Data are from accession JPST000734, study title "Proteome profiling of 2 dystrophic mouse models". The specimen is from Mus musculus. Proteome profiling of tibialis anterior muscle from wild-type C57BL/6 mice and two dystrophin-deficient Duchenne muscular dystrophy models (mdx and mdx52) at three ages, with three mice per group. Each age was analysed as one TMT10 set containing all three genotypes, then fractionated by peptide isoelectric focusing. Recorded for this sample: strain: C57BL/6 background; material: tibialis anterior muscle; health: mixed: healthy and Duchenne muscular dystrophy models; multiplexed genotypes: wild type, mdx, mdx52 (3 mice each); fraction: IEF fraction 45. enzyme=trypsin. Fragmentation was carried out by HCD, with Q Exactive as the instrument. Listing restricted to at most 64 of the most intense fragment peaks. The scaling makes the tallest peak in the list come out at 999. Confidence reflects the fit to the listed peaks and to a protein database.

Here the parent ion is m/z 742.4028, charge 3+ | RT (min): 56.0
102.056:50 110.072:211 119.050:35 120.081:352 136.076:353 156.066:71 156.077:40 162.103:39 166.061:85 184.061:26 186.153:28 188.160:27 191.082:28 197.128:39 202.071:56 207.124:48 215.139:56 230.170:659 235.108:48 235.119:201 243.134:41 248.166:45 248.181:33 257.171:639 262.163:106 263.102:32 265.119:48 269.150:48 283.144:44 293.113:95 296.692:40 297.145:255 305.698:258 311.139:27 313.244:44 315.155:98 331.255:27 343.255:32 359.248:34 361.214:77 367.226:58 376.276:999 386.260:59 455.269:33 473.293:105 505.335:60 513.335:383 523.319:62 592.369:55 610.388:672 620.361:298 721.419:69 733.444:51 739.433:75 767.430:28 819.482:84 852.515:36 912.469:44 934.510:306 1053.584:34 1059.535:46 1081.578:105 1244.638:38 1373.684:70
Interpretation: [TMT6plex]-TIFK[Succinyl]DFYELEPHK[TMT6plex]
Confidence in the match: 0.90
Other candidates: none close
Theoretical neutral mass: 2224.1822 Da | Precursor mass error: +2.0 ppm | Cleavages seen: 9 of 12 | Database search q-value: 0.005 | Residues whose order the peaks leave open: T1-K4
Fragment matches: 102.056 [imm. E], 110.072 [imm. H], 120.081 [imm. F], 136.076 [imm. Y], 207.124 [int. PH-CO], 215.139 [int. EL-CO], 230.170 [whole tag], 235.108 [int. DF-CO], 235.119 [int. PH], 243.134 [int. EL], 257.171 [y2(2+)], 263.102 [int. DF], 265.119 [int. YE-CO], 283.144 [int. FY-CO], 293.113 [int. YE], 305.698 [y3(2+)], 311.139 [int. FY], 359.248 [y1-NH3], 361.214 [y4-H2O(2+)], 376.276 [y1], 513.335 [y2], 610.388 [y3], 721.419 [y4-H2O], 739.433 [y4], 819.482 [b4], 852.515 [y5], 934.510 [b5], 1053.584 [a6], 1081.578 [b6], 1244.638 [b7], 1373.684 [b8]